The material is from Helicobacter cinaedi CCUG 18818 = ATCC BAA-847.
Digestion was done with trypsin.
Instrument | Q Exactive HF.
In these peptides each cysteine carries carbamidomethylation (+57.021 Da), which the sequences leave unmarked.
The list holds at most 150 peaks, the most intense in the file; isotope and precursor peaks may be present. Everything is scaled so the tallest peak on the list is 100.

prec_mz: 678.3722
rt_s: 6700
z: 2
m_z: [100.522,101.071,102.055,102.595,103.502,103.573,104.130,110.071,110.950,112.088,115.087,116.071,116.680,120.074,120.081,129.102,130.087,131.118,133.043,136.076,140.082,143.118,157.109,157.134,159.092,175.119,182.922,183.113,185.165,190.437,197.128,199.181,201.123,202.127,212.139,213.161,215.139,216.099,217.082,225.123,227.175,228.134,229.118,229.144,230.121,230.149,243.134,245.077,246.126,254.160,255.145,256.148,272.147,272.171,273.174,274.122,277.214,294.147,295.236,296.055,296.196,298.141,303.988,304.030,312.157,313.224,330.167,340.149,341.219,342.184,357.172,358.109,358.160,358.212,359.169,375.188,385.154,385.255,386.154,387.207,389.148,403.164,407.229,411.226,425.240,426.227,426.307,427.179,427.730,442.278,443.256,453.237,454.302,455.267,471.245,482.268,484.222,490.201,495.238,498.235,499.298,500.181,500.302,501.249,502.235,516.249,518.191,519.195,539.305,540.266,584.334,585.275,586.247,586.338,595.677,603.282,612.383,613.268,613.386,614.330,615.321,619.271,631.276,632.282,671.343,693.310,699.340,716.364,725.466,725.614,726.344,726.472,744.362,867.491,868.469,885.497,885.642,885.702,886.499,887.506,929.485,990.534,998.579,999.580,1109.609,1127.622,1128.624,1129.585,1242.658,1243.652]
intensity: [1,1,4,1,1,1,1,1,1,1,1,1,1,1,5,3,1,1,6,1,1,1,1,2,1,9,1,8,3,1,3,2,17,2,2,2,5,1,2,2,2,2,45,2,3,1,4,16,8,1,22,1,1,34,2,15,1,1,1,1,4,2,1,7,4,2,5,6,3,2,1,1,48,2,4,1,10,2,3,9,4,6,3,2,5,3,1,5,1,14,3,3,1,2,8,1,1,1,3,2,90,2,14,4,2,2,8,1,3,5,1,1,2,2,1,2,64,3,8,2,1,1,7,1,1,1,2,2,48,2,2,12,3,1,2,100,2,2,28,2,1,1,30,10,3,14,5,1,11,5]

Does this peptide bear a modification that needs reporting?
No.

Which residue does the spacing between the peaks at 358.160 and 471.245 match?
Spacing 113.085 -> leucine or isoleucine (L/I), residue mass 113.084.

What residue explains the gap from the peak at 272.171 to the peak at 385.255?
Observed 113.084, residue mass 113.084, matched to leucine or isoleucine (L/I).

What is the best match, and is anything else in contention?
LDELCLIGGIPR, 99%

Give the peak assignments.
102.055,imm. E
112.088,imm. R-NH3
133.043,imm. C(cam)
157.109,y1-H2O
175.119,y1
199.181,internal LI-CO
201.123,a2
202.127,a2 M+1
215.139,internal EL-CO
217.082,internal DE-CO
225.123,internal EL-H2O
227.175,internal LI
228.134,internal IGG
229.118,b2
230.121,b2 M+1
243.134,internal EL
245.077,internal DE
246.126,internal LC-CO
254.160,y2-H2O
255.145,y2-NH3
256.148,y2-NH3 M+1
272.171,y2
273.174,y2 M+1
274.122,internal LC
330.167,a3
340.149,b3-H2O
341.219,internal LIGG
358.160,b3
385.154,internal ELC-H2O
385.255,y3
386.154,internal ELC-H2O M+1
387.207,internal LCL
403.164,internal ELC
442.278,y4
443.256,y8++
453.237,b4-H2O
471.245,b4
482.268,y5-NH3
499.298,y5
500.302,y5 M+1
516.249,internal ELCL
518.191,internal DELC
519.195,internal DELC M+1
603.282,a5
612.383,y6
613.268,b5-H2O
613.386,y6 M+1
631.276,b5
632.282,b5 M+1
716.364,a6
725.466,y7
726.344,b6-H2O
726.472,y7 M+1
744.362,b6
868.469,y8-NH3
885.497,y8
886.499,y8 M+1
887.506,y8 M+2
998.579,y9
999.580,y9 M+1
1109.609,y10-H2O
1127.622,y10
1128.624,y10 M+1
1242.658,y11
1243.652,y11 M+1